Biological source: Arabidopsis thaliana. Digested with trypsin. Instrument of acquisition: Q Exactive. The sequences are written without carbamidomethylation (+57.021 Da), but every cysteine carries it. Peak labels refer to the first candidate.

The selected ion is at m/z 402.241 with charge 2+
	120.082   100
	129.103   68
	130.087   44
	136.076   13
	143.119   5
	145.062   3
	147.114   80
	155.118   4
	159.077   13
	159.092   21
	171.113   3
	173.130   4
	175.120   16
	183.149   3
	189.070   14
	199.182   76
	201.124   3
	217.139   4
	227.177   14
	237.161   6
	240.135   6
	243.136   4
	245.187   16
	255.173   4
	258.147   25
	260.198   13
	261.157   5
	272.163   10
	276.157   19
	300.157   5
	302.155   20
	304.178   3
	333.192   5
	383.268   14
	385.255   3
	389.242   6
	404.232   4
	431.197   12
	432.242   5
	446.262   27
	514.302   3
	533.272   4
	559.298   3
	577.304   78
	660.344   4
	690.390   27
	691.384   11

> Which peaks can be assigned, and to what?
y1-H2O+ (129.103), y1-NH3+ (130.087), internal GL-CO (143.119), y1+ (147.114), internal GL (171.113), internal MG (189.070), a2+ (199.182), b2+ (227.177), internal LE (243.136), y2-H2O+ (258.147), y2+ (276.157), internal GLE (300.157), internal IMG (302.155), y3+ (389.242), internal MGLE (431.197), y4+ (446.262), y5-H2O+ (559.298), y5+ (577.304), y6+ (690.390)

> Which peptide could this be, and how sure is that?
IIMGLEK
Estimated confidence: 99%

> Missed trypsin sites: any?
The peptide contains none.

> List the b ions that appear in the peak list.
b2.

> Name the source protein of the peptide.
Alkaline-phosphatase-like family protein (At4g29690, Q9SU82), residues 246 to 252 (shared; other genes: 9).

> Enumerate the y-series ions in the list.
y1, y2, y3, y4, y5 and y6.